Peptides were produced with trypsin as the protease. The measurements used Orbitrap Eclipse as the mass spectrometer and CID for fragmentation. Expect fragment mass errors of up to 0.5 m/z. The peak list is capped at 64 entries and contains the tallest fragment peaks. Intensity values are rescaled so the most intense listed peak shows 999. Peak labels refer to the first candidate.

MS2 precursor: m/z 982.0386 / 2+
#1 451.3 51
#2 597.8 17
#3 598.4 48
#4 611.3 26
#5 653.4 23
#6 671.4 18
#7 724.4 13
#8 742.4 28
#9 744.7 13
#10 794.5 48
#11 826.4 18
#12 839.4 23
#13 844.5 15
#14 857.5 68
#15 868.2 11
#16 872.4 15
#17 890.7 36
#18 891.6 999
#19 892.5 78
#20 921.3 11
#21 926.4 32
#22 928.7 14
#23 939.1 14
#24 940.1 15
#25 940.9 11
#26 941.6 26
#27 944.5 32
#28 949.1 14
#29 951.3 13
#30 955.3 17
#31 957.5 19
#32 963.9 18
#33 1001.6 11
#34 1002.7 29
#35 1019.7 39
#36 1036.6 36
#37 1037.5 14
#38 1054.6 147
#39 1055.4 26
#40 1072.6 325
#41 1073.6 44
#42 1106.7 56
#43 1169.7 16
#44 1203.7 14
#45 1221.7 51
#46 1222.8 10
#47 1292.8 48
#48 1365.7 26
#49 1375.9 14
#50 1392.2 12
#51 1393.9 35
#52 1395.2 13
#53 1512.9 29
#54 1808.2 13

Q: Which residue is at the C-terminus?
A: K = lysine.

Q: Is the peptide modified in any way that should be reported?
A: The answer is yes: a TMTpro tag on K15.

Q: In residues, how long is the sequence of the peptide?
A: It has 15 residues.

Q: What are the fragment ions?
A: [(451.3, "y1 +K[+304.2071]"), (598.4, "y2 +F"), (794.5, "y4 +PV"), (891.6, "y5 +P"), (1019.7, "y6 +Q"), (1106.7, "y7 +S"), (1221.7, "y8 +D"), (611.3, "y8 2+"), (1292.8, "y9 +A"), (1393.9, "y10 +T"), (671.4, "b6"), (742.4, "b7 +A"), (857.5, "b8 +D"), (944.5, "b9 +S"), (1072.6, "b10 +Q"), (1365.7, "b13 +PPV"), (1512.9, "b14 +F"), (1002.7, "y6-NH3"), (653.4, "b6-H2O"), (839.4, "b8-H2O"), (926.4, "b9-H2O"), (1054.6, "b10-H2O"), (892.5, "y5 M+1"), (1073.6, "b10 M+1"), (1222.8, "y8 M+1")]

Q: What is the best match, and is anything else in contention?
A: {"LDLDLTADSQPPVFK[+304.2071]": "almost certain"}

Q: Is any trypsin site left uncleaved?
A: Count: 0.

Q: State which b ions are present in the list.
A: b6, b7, b8, b9, b10, b13 and b14.

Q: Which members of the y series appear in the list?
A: y1, y2, y4, y5, y6, y7, y8, y9 and y10.

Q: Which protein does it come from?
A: Transcription intermediary factor 1-beta (TRIM28, Q13263), residues 493 to 507.